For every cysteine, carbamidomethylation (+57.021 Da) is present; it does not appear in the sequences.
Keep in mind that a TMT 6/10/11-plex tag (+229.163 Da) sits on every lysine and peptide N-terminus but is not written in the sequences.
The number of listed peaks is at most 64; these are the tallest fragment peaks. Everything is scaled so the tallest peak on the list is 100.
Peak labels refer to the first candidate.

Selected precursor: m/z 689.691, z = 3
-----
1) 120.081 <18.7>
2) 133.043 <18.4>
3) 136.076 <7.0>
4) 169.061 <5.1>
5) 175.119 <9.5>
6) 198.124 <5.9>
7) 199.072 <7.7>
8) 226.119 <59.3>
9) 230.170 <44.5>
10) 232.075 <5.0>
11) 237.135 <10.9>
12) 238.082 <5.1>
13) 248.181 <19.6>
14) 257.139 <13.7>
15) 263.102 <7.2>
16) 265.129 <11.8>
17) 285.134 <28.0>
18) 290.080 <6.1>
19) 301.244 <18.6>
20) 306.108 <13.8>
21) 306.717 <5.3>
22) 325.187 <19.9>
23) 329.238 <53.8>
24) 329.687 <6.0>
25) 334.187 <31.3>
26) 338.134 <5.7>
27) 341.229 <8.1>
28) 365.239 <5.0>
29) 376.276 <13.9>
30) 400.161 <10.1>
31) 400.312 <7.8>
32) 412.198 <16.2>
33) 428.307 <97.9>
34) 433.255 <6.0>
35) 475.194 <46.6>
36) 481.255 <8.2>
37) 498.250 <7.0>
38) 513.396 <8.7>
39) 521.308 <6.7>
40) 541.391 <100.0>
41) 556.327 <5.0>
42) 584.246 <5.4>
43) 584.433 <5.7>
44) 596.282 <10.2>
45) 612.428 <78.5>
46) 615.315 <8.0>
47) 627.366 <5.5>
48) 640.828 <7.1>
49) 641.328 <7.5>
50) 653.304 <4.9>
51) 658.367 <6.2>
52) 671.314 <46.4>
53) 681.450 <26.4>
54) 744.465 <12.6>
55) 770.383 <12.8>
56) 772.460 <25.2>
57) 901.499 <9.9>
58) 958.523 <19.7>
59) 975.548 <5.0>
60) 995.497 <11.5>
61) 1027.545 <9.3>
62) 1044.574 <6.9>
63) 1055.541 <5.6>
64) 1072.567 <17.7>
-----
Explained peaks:
541.391 b3
428.307 b2
612.428 b4
226.119 internal PQ
329.238 b1
475.194 y4
671.314 y6
230.170 intact tag
334.187 internal PVH
285.134 internal HF
772.460 b5
325.187 internal PQV
958.523 b7
120.081 F immonium
301.244 a1
133.043 C(cam) immonium
1072.567 b8
257.139 internal HF-CO
770.383 y7
744.465 a5
995.497 y9
237.135 internal VH
596.282 internal PVHFD
400.161 internal HFD
901.499 b6
513.396 a3
481.255 internal PVHF
400.312 a2
263.102 internal FD
498.250 y9 2+
1044.574 a8
521.308 internal PQVPV
658.367 internal PQVPVH
290.080 internal CE
433.255 internal VPVH
198.124 internal PQ-CO
584.433 a4
338.134 y3
1055.541 b8-NH3
232.075 internal AC
653.304 y6-H2O
Suggested sequence: VVIACEGNPQVPVHFDG
Reliability: very high, 99%
Lower-ranked matches: -
PTMs: only the fixed ones | Molecular formula: C89[13C]4H144N23[15N]O27S | From protein: Ribonuclease 4 (RNASE4, P34096) | Position in protein: 131-147 | Taxon: Homo sapiens | Observed mass: 2066.051 Da | Residues the ladder does not order: P9-Q10, P12-V13, F15-G17

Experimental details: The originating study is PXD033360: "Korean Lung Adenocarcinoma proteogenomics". The sample is from Homo sapiens. The sample: material: lung tissue; clinical group: never-smoker lung adenocarcinoma without EGFR or ALK alteration; extract: tryptic peptides, high-pH reversed-phase fraction, global proteome; fraction: 14. For digestion, trypsin was used. Instrument and fragmentation method: Q Exactive, HCD.